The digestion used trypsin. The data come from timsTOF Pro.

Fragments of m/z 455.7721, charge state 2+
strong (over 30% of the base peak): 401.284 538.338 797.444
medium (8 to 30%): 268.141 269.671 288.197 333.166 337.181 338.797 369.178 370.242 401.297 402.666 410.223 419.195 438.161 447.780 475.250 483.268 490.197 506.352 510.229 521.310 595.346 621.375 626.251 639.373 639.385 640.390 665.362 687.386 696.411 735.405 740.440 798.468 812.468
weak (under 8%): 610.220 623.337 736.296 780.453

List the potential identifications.
LGTTHLLR - confident, 99%

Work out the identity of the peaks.
538.338 y4, 797.444 y7, 401.284 y3, 740.440 y6, 269.671 y4++, 639.385 y5, 621.375 y5-H2O, 595.346 a6, 288.197 y2, 521.310 y4-NH3, 623.337 b6

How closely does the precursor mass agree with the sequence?
The expected m/z is 455.7771, making the error -10.9 ppm.

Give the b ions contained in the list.
b6.

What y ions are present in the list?
y2, y3, y4, y5, y6 and y7.